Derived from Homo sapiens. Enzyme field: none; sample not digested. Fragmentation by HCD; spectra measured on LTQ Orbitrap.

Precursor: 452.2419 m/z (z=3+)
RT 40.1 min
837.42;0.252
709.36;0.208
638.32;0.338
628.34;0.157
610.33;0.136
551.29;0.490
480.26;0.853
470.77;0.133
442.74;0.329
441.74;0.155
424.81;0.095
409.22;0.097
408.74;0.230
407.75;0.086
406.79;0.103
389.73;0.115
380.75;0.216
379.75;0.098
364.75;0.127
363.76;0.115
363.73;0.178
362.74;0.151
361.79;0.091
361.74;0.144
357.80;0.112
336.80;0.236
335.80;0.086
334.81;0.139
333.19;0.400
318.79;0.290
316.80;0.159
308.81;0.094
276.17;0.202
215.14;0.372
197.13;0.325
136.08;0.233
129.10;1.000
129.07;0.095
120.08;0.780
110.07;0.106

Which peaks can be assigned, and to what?
333.19,y(3)
480.26,y(4)
551.29,y(5)
638.32,y(6)
709.36,y(7)
837.42,y(8)
628.34,b(5)-H2O
215.14,a(2)
276.17,internal FK
120.08,F immonium

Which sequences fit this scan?
1) EIFKQASAFSRA [99%]